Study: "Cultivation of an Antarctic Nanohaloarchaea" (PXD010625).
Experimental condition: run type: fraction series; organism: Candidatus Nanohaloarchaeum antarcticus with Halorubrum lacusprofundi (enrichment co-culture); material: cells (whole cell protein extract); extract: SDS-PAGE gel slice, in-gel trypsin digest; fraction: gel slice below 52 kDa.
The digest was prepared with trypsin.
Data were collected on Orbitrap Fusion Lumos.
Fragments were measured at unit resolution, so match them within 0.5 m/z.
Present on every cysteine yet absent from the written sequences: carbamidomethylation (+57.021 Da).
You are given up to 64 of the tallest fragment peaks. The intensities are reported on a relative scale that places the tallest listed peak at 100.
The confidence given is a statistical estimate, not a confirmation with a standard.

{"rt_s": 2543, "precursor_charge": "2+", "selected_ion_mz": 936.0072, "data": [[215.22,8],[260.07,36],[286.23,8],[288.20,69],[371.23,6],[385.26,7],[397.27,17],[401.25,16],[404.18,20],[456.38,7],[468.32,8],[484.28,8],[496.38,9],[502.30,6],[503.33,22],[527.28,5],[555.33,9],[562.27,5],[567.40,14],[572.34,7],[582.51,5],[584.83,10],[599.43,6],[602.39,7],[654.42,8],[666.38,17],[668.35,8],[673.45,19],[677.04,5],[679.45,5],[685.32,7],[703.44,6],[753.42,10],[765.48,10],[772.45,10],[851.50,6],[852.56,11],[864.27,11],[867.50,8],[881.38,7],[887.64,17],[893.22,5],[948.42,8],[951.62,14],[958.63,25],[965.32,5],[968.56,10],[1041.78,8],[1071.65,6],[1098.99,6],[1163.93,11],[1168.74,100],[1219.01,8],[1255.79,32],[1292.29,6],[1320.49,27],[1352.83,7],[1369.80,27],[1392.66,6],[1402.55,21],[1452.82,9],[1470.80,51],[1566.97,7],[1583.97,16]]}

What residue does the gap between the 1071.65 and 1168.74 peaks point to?
The step is 97.09; proline (P) has residue mass 97.05 and matches it.

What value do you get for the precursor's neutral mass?
1870.000 Da; that is (m/z − 1.00728) times 2.

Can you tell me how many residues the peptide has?
It contains 17 residues.

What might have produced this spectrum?
TWITNSPIADVAVVWAK, probability 99%

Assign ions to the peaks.
1168.74 (y11+); 288.20 (b2+); 1470.80 (y14+); 260.07 (a2+); 1255.79 (y12+); 1369.80 (y13+); 958.63 (y9+); 503.33 (y4+); 404.18 (y3+); 673.45 (y6+); 887.64 (y8+); 1583.97 (y15+); 401.25 (b3+); 772.45 (y7+ or a7+); 584.83 (y11++); 1452.82 (y14-H2O+); 484.28 (b4-H2O+); 602.39 (y5+); 1566.97 (y15-NH3+); 1352.83 (y13-NH3+); 685.32 (b6-H2O+); 703.44 (b6+); 502.30 (b4+); 599.43 (b5-NH3+); 1071.65 (y10+)